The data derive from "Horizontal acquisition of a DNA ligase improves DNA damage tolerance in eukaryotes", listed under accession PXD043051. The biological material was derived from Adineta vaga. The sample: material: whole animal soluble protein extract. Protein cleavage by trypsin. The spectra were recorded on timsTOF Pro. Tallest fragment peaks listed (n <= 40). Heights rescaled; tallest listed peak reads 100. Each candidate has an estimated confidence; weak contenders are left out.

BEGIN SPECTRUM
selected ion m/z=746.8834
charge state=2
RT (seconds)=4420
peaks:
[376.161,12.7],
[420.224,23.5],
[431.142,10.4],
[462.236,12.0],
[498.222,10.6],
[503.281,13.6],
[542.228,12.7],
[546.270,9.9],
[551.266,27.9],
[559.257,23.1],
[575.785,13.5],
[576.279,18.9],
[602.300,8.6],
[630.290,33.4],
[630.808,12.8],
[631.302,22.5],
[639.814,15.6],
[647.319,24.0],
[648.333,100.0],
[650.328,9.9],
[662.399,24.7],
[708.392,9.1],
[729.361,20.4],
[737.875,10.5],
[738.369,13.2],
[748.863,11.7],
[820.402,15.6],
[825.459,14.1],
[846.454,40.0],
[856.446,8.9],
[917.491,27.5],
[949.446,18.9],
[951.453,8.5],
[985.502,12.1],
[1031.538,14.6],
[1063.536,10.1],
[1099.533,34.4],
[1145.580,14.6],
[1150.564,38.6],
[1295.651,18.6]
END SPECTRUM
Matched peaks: 420.224: y3 +WSK, 551.266: y4 +M, 650.328: y5 +V, 846.454: y7 +VP, 917.491: y8 +A, 1031.538: y9 +N, 1145.580: y10 +N, 462.236: b4, 576.279: b5 +N, 647.319: b6 +A, 559.257: b5-NH3, 630.290: b6-NH3, 729.361: b7-NH3, 737.875: p-H2O++, 738.369: p-NH3++, 376.161: int FNN
Ranking:
1) SLFNNAVPVMWSK (98%)
Monoisotopic mass: 1491.7544 Da; Precursor neutral mass: 1491.752 Da
Apparently also in the isolation window: DADELEMWINEK, 2+, precursor 746.84. Ions: 431.142: b4, 503.281: y4, 820.402: y6, 949.446: y7